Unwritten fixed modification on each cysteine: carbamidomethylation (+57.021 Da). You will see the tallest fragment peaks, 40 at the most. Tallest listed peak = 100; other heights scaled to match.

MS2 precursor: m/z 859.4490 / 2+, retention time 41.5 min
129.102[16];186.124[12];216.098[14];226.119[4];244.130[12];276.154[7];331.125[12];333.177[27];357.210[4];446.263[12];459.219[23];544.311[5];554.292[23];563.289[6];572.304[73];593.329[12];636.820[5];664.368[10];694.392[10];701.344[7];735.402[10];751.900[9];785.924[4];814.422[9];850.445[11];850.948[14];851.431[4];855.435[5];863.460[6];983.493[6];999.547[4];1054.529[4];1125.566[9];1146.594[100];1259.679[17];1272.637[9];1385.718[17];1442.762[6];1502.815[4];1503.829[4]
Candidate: SQDKLPWQAAFIGKE
ID confidence: 99%
Mods: none; Formula: C79H120N20O23; Mass error: -0.0 ppm; Share of listed intensity explained: 92%; Bond coverage: 12 of 14; Precursor neutral mass: 1716.883 Da; Order not shown by the fragments: S1-Q2, P6-W7
Fragment annotation: 276.15 [y2], 333.18 [y3], 446.26 [y4], 593.33 [y5], 664.37 [y6], 735.40 [y7], 863.46 [y8], 1146.59 [y10], 1259.68 [y11], 694.39 [y12^2+], 1502.82 [y13], 751.90 [y13^2+], 216.10 [b2], 331.13 [b3], 459.22 [b4], 572.30 [b5], 855.44 [b7], 983.49 [b8], 1054.53 [b9], 1125.57 [b10], 563.29 [b10^2+], 1272.64 [b11], 636.82 [b11^2+], 1385.72 [b12], 785.92 [b14^2+], 554.29 [b5-H2O], 544.31 [a5], 850.45 [precursor-H2O^2+], 186.12 [internal GK], 244.13 [internal DK], 357.21 [internal DKL], 701.34 [internal PWQAAF], 850.95 [precursor-H2O^2+ M+1], 1503.83 [y13 M+1]

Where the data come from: Recorded for this sample: run type: standard. Fragmentation by HCD. Origin: chemical peptide synthesis.